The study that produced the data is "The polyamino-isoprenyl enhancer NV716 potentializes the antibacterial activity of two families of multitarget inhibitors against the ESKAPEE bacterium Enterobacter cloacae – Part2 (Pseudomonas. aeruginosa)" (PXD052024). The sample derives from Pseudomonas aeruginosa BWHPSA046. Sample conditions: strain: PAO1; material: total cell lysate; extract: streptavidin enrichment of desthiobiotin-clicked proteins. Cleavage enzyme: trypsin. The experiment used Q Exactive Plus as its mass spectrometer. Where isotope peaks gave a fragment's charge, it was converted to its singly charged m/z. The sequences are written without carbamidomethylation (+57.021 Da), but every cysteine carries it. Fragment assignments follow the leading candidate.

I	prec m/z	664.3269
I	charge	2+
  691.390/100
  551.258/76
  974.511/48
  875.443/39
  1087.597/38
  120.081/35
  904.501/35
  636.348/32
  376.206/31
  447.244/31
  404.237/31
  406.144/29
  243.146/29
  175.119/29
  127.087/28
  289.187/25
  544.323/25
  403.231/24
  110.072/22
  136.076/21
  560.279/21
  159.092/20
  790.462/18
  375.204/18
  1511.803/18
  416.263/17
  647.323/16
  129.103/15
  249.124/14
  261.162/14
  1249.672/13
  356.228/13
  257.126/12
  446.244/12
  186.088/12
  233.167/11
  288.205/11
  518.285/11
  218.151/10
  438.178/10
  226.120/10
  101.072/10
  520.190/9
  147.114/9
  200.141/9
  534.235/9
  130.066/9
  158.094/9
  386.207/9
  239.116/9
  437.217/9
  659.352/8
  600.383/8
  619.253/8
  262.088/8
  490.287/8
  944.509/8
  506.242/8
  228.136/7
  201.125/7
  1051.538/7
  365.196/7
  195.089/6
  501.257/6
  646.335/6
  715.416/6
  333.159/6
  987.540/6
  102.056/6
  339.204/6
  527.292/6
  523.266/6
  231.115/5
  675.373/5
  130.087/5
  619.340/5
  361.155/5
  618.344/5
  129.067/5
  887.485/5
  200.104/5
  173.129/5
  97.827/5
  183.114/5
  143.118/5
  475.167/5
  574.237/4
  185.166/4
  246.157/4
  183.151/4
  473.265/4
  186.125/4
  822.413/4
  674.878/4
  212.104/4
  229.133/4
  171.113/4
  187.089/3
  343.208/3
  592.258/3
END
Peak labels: y1+ = 175.119, y2+ = 288.205, y3+ = 416.263, y4+ = 544.323, y5+ = 691.390, y6+ = 790.462, y7+ = 904.501, y8+ = 1051.538, y1-NH3+ = 158.094, y4-NH3+ = 527.292, y7-NH3+ = 887.485, y8-CH4SO+ = 987.540, b3-H2O+ = 406.144, b4-H2O+ = 520.190, b5-H2O+ = 619.253, a1+ = 102.056, a2+ = 249.124, int. M[Oxidation]NV = 361.155, int. VFQ = 375.204, imm. Q = 101.072, imm. F = 120.081
Rank 1: EFM[Oxidation]NVFQQLR - secure
Modified residues: oxidation on M3 | Chemical formula: C59H90N16O17S | Mass error: +0.1 ppm | Explained intensity: 29% | Bond coverage: 8 of 9 | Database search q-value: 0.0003